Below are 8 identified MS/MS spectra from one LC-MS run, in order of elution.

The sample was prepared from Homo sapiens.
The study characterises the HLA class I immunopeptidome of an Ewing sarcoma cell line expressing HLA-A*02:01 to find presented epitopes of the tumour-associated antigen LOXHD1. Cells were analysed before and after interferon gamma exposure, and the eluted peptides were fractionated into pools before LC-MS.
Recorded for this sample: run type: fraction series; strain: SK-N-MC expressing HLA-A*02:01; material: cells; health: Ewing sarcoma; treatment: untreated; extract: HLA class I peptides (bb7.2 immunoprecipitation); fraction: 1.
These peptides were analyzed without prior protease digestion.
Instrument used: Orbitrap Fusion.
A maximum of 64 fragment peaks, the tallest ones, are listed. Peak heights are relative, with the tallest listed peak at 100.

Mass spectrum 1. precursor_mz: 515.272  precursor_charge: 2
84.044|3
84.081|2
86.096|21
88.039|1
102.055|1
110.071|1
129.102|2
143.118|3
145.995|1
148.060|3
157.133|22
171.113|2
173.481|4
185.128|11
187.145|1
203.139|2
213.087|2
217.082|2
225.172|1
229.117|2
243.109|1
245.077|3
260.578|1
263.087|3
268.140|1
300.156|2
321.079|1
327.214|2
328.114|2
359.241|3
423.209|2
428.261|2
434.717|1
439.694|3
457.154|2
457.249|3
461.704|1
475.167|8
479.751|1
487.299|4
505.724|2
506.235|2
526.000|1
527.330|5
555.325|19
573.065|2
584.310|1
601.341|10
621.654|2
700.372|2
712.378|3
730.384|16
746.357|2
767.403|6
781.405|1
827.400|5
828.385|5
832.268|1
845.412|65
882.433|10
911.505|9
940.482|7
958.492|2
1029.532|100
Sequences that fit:
1. ALDENQRLA - very high, 99%
Molecular formula: C42H72N14O16
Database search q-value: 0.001
Protein match: Large ribosomal subunit protein mL46 (MRPL46, Q9H2W6)
Organism: Homo sapiens
What each peak is:
  203.139 y2 +LA
  359.241 y3 +R
  487.299 y4 +Q
  601.341 y5 +N
  730.384 y6 +E
  845.412 y7 +D
  423.209 y7++
  958.492 y8 +L
  479.751 y8++
  185.128 b2 +AL
  300.156 b3 +D
  827.400 b7
  940.482 b8 +L
  584.310 y5-NH3
  712.378 y6-H2O
  828.385 y7-NH3
  157.133 a2
  1029.532 precursor
  217.082 DE-CO internal
  229.117 LD internal
  243.109 NQ internal
  245.077 DE internal
  84.044 imm E-H2O
  86.096 imm L/I
  88.039 imm D
  102.055 imm E

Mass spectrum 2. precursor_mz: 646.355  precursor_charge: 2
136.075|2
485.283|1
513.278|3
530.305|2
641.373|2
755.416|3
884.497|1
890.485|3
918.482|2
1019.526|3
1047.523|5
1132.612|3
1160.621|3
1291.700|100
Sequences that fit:
1. RLNEKNYELL - high, 90%
Molecular formula: C57H94N16O18
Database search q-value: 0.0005
Protein match: V-type proton ATPase subunit H (ATP6V1H, Q9UI12)
Organism: Homo sapiens
What each peak is:
  513.278 b4
  641.373 b5 +K
  755.416 b6 +N
  918.482 b7 +Y
  1047.523 b8 +E
  485.283 a4
  890.485 a7
  1019.526 a8
  1291.700 precursor
  136.075 imm Y

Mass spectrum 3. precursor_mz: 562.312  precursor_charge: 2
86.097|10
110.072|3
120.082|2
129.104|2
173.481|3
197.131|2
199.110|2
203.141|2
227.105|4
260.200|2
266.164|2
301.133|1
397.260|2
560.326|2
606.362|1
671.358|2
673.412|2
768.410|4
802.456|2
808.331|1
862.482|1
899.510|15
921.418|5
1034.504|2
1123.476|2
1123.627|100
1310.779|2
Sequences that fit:
1. (pyro)-QLPELYHKI - very high, 99%
Molecular formula: C54H82N12O14
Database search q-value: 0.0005
What each peak is:
  260.200 y2 +KI
  397.260 y3 +H
  560.326 y4 +Y
  673.412 y5 +L
  802.456 y6 +E
  899.510 y7 +P
  197.131 a2
  1123.627 precursor
  768.410 PELYHK internal
  86.097 imm L/I
  110.072 imm H

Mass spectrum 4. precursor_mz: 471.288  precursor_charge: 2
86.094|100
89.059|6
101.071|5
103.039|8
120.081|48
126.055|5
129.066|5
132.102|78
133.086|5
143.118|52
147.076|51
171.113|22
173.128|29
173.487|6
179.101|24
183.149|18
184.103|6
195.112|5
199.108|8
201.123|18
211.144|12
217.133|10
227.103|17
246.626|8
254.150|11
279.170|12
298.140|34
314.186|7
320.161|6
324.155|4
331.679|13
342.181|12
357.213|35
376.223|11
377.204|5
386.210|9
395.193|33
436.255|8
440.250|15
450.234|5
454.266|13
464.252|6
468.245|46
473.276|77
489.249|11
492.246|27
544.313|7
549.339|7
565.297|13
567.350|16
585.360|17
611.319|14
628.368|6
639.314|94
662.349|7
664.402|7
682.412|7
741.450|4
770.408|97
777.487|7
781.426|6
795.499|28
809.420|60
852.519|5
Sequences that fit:
1. SLLGTLPIGA - very high, 99%
Molecular formula: C43H76N10O13
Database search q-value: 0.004
Protein match: Zinc finger CCCH domain-containing protein 7A (ZC3H7A, Q8IWR0)
Organism: Homo sapiens
What each peak is:
  147.076 y2 +GA
  357.213 y4 +PI
  628.368 y7 +GTL
  741.450 y8 +L
  201.123 b2 +SL
  585.360 b6
  682.412 b7 +P
  795.499 b8 +I
  852.519 b9 +G
  129.066 y2-H2O
  454.266 b5-H2O
  567.350 b6-H2O
  664.402 b7-H2O
  777.487 b8-H2O
  173.128 a2
  86.094 imm L/I
Looks chimeric with: GLPEAPPFL, 2+, precursor 470.76. Ions: y1 132.102, b2 171.113, y2 279.170, y3 376.223, b5 468.245, y4 473.276, y5 544.313, b6 565.297, b7 662.349, y7 770.408, b8 809.420

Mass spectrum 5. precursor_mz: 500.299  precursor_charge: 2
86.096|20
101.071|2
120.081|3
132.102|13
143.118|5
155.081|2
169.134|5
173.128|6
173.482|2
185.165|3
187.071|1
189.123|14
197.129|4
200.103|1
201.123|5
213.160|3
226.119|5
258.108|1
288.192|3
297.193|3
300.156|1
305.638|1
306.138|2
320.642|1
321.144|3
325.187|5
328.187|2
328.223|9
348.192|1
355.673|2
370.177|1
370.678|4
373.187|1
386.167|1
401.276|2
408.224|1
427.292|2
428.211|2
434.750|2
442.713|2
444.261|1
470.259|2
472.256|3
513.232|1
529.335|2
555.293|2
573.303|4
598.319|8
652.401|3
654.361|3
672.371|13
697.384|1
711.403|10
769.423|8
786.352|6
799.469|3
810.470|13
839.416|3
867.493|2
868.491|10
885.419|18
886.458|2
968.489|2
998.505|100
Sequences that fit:
1. TVFPGAVPVL - very high, 99%
Molecular formula: C49H78N10O12
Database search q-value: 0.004
Protein match: Epidermal growth factor receptor substrate 15-like 1 (EPS15L1, Q9UBC2)
Organism: Homo sapiens
What each peak is:
  132.102 y1 +L
  328.223 y3 +PV
  427.292 y4 +V
  652.401 y7 +PGA
  799.469 y8 +F
  201.123 b2 +TV
  348.192 b3 +F
  573.303 b6 +PGA
  672.371 b7 +V
  769.423 b8 +P
  868.491 b9 +V
  555.293 b6-H2O
  654.361 b7-H2O
  173.128 a2
  226.119 PGA internal
  325.187 PGAV internal
  373.187 FPGA internal
  86.096 imm L/I
  120.081 imm F
Looks chimeric with: VLDAAQIVGL, 2+, precursor 499.80. Ions: y2 189.123, b2 213.160, y3 288.192, b3 328.187, y4 401.276, b5 470.259, y5 529.335, b6 598.319, b7 711.403, b8 810.470, b9 867.493

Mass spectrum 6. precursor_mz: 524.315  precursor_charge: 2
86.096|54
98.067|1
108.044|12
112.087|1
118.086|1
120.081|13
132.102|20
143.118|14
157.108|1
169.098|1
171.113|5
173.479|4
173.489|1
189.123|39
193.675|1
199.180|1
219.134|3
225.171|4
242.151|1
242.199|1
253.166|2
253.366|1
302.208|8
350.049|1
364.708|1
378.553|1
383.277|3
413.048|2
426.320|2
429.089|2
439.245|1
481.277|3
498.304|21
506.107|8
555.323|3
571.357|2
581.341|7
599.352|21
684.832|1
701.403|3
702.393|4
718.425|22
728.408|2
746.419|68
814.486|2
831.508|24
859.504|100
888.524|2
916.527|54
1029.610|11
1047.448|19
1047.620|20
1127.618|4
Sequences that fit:
1. RILDTFLGL - very high, 99%
Molecular formula: C49H82N12O13
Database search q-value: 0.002
Protein match: Protein amnionless (AMN, Q9BXJ7)
Organism: Homo sapiens
What each peak is:
  132.102 y1 +L
  189.123 y2 +G
  302.208 y3 +L
  383.277 b3 +RIL
  498.304 b4 +D
  599.352 b5 +T
  746.419 b6 +F
  859.504 b7 +L
  916.527 b8 +G
  171.113 y2-H2O
  253.166 b2-NH3
  481.277 b4-NH3
  581.341 b5-H2O
  728.408 b6-H2O
  364.708 b6-H2O++
  242.199 a2
  571.357 a5
  718.425 a6
  831.508 a7
  1047.620 precursor
  86.096 imm L/I
  112.087 imm R-NH3
  120.081 imm F

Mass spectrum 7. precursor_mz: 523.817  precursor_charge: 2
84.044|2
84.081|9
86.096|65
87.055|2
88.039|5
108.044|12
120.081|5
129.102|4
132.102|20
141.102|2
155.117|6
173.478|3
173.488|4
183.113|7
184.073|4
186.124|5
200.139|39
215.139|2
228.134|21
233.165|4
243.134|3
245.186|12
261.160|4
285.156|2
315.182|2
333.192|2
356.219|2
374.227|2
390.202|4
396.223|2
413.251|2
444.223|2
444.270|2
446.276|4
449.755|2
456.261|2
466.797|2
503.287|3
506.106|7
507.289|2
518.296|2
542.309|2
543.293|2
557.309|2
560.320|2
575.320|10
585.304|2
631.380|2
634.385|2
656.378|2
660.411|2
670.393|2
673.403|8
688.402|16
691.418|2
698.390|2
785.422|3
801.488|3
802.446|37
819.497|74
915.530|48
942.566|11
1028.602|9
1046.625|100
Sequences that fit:
1. NLGKFLELL - high, 95%
Molecular formula: C50H83N11O13
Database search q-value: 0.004
Protein match: Transmembrane protein 214 (TMEM214, Q6NUQ4)
Organism: Homo sapiens
What each peak is:
  132.102 y1 +L
  245.186 y2 +L
  374.227 y3 +E
  634.385 y5 +FL
  819.497 y7 +GK
  466.797 y8++ +L
  228.134 b2 +NL
  285.156 b3 +G
  413.251 b4 +K
  560.320 b5 +F
  673.403 b6 +L
  802.446 b7 +E
  915.530 b8 +L
  356.219 y3-H2O
  801.488 y7-H2O
  396.223 b4-NH3
  542.309 b5-H2O
  543.293 b5-NH3
  656.378 b6-NH3
  785.422 b7-NH3
  449.755 b8-NH3++
  87.055 a1
  200.139 a2
  1046.625 precursor
  186.124 GK internal
  215.139 LE-CO internal
  233.165 FL-CO internal
  243.134 LE internal
  261.160 FL internal
  333.192 GKF internal
  390.202 FLE internal
  446.276 LGKF internal
  503.287 FLEL internal
  518.296 KFLE internal
  84.044 imm E-H2O
  84.081 imm K-NH3
  86.096 imm L/I
  120.081 imm F

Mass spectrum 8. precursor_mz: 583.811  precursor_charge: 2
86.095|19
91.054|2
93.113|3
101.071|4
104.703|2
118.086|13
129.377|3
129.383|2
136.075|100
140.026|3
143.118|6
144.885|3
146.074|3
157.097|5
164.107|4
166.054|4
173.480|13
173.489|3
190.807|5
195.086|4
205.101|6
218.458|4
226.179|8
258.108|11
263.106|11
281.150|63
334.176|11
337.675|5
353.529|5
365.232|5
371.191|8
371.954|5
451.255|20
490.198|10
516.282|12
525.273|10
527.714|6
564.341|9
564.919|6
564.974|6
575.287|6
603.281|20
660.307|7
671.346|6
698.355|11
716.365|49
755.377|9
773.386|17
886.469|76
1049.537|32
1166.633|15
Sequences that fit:
1. TMQELIGLYV - very high, 99%
Molecular formula: C53H87N11O16S
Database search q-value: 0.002
Protein match: Conserved oligomeric Golgi complex subunit 4 (COG4, Q9H9E3)
Organism: Homo sapiens
What each peak is:
  118.086 y1 +V
  281.150 y2 +Y
  451.255 y4 +GL
  564.341 y5 +I
  490.198 b4
  603.281 b5 +L
  716.365 b6 +I
  773.386 b7 +G
  886.469 b8 +L
  1049.537 b9 +Y
  698.355 b6-H2O
  755.377 b7-H2O
  205.101 a2
  575.287 a5
  258.108 QE internal
  334.176 GLY internal
  371.191 QEL internal
  86.095 imm L/I
  101.071 imm Q
  136.075 imm Y